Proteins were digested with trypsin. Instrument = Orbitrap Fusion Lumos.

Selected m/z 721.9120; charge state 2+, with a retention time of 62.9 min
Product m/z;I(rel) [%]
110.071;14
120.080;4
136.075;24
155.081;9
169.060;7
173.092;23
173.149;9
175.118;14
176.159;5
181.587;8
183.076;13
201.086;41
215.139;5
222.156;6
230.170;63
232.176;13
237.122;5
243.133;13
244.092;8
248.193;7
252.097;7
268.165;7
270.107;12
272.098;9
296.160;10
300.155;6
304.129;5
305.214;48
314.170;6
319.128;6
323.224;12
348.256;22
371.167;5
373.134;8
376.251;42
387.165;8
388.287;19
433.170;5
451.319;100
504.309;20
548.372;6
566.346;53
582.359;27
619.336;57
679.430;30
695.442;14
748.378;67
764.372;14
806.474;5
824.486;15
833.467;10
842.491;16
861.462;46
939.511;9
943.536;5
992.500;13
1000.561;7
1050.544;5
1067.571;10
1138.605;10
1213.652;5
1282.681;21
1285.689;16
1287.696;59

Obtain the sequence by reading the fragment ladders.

A neutral mass of 1441.809 Da follows from the precursor at m/z 721.9120 with charge 2+.

Reading from the C-terminal end, the y series starts at water plus a proton (19.018):
y1 451.319: +432.301 = K(+304.21)
y2 582.359: +131.040 = M
y3 695.442: +113.083 = L/I
y4 824.486: +129.044 = E
y5 939.511: +115.025 = D
y6 1067.571: +128.060 = Q
From the last y ion to the intact peptide (MH+): 375.25 = A with the terminal +304.21

b ladder as read from the N-terminus, with a proton (1.007) as the base:
b1 376.251: +375.244 = A with the terminal +304.21
b2 504.309: +128.058 = Q
b3 619.336: +115.027 = D
b4 748.378: +129.042 = E
b5 861.462: +113.084 = L/I
b6 992.500: +131.038 = M
Delta (MH+ - H2O - last b): 432.31 = K(+304.21)

The match is the peptide [TMTpro]-AQDELMK[TMTpro]. Its calculated mass is 1441.810 Da. The masses do not tell L from I, so that choice is not read from the ladders.

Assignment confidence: 0.99
Assignments: intact tag = 305.214, a1 = 348.256, internal QDE = 373.134, b1 = 376.251, y1 = 451.319, b2 = 504.309, y2 = 582.359, b3 = 619.336, y3 = 695.442, b4 = 748.378, y4-H2O = 806.474, y4 = 824.486, a5 = 833.467, b5 = 861.462, y5 = 939.511, b6 = 992.500, y6-NH3 = 1050.544, y6 = 1067.571